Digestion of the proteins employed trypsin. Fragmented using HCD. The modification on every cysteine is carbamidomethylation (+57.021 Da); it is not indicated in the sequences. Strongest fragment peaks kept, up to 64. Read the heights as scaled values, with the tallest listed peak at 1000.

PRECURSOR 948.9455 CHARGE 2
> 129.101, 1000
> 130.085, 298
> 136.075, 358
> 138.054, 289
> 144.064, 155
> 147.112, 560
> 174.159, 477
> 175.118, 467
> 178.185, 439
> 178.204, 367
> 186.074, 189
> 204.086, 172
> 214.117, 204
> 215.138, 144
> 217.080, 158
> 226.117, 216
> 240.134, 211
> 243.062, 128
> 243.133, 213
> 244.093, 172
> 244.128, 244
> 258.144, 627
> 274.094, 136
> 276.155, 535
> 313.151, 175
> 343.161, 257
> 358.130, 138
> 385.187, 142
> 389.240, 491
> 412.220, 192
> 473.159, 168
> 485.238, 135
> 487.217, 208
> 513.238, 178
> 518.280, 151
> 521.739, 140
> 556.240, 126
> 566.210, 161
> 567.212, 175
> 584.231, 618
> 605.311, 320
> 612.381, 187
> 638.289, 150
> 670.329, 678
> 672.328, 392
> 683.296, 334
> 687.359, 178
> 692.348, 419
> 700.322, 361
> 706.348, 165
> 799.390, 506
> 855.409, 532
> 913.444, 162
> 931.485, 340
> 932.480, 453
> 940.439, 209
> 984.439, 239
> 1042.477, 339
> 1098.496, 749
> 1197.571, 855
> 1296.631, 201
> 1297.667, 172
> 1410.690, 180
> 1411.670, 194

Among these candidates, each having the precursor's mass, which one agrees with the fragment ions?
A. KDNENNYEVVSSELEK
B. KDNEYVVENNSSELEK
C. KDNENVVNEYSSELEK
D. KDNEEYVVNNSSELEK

C fits best.

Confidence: secure, 99%
Identified fragments: [(147.112, "y1 +K"), (276.155, "y2 +E"), (389.240, "y3 +L"), (518.280, "y4 +E"), (605.311, "y5 +S"), (692.348, "y6 +S"), (855.409, "y7 +Y"), (984.439, "y8 +E"), (1098.496, "y9 +N"), (1197.571, "y10 +V"), (1296.631, "y11 +V"), (1410.690, "y12 +N"), (244.128, "b2 +KD"), (487.217, "b4 +NE"), (700.322, "b6 +NV"), (799.390, "b7 +V"), (913.444, "b8 +N"), (1042.477, "b9 +E"), (521.739, "b9(2+)"), (129.101, "y1-H2O"), (130.085, "y1-NH3"), (258.144, "y2-H2O"), (226.117, "b2-H2O"), (584.231, "b5-NH3"), (683.296, "b6-NH3"), (513.238, "b9-NH3(2+)"), (638.289, "b11-NH3(2+)"), (672.328, "a6"), (940.439, "prec-NH3(2+)"), (214.117, "int NV"), (215.138, "int EL-CO"), (217.080, "int SE"), (243.133, "int EL"), (244.093, "int NE"), (343.161, "int ENV"), (473.159, "int DNEN"), (136.075, "immonium Y")]